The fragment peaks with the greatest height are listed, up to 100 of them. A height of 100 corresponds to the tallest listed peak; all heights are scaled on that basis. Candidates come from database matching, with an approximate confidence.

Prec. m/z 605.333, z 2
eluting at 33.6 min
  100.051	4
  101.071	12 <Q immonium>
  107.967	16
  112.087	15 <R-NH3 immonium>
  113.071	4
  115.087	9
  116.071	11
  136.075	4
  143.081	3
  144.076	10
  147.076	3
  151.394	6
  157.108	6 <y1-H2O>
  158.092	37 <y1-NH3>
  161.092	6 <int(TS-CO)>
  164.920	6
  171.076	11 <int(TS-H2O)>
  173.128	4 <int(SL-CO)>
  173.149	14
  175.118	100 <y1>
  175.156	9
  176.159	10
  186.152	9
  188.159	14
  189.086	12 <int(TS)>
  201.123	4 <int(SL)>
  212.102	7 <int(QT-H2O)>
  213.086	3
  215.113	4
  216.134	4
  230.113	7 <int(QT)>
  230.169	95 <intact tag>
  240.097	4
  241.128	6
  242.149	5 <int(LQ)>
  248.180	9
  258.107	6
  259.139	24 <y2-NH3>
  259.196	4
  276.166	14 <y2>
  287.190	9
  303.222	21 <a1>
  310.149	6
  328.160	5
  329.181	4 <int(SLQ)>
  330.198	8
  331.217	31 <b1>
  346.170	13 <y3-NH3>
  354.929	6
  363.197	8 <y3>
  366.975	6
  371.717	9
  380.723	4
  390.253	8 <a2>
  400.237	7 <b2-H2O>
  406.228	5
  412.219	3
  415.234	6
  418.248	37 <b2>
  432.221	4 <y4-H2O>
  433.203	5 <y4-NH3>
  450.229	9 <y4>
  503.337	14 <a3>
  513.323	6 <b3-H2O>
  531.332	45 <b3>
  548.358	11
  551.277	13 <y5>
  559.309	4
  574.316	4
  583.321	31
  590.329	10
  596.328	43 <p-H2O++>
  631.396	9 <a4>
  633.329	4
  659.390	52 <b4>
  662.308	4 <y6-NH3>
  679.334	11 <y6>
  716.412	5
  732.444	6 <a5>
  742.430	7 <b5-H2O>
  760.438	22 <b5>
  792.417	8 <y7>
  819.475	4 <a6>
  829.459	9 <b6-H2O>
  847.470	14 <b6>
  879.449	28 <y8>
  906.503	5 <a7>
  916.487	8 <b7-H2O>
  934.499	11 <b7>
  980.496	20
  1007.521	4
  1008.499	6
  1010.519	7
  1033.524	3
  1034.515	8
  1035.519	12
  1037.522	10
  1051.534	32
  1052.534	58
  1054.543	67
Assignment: (+229.16)-TSLQTSSTR 0.99
Formula: C46[13C]4H89N14[15N]O19; Calculated mass: 1208.6564 Da; Intensity explained: 61%; Cleavages seen: 8 of 8; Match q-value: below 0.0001; Source protein: Transcriptional repressor p66 alpha (Gatad2a, Q8CHY6); Neutral mass: 1208.651 Da

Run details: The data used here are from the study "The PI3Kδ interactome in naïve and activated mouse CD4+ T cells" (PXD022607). Material from Mus musculus was analysed. The sample: material: CD4+ T cell blasts; extract: streptavidin affinity purification; mixed: p110δ-AviTag vs control pull-down, unstimulated vs TCR-stimulated. The proteins underwent trypsin digestion. Precursors were fragmented using HCD; instrument: Q Exactive Plus.